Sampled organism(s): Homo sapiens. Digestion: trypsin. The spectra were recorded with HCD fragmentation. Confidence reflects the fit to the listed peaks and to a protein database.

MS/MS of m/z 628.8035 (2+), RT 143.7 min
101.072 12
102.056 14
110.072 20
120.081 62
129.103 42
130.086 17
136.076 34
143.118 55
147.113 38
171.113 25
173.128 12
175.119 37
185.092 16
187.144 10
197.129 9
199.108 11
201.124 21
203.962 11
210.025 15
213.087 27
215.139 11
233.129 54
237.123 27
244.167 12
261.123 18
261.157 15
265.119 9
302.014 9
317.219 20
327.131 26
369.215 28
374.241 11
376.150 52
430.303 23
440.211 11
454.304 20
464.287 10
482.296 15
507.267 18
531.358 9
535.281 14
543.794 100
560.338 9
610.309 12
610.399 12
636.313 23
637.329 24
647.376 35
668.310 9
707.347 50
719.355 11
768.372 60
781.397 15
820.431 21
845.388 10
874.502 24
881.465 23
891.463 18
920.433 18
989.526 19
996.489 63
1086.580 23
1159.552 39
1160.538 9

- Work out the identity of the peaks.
  175.119 = y1, 637.329 = y5, 768.372 = y6, 881.465 = y7, 996.489 = y8, 1159.552 = y9, 261.123 = b2, 376.150 = b3, 233.129 = a2, 102.056 = imm E, 136.076 = imm Y

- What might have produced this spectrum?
  PYDIMAEVYR
How sure: 99%

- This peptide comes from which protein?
  5'-AMP-activated protein kinase catalytic subunit alpha-2 (PRKAA2, P54646), residues 412 to 421.

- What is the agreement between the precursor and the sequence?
  Using the theoretical m/z of 628.8026, one obtains an error of +1.4 ppm.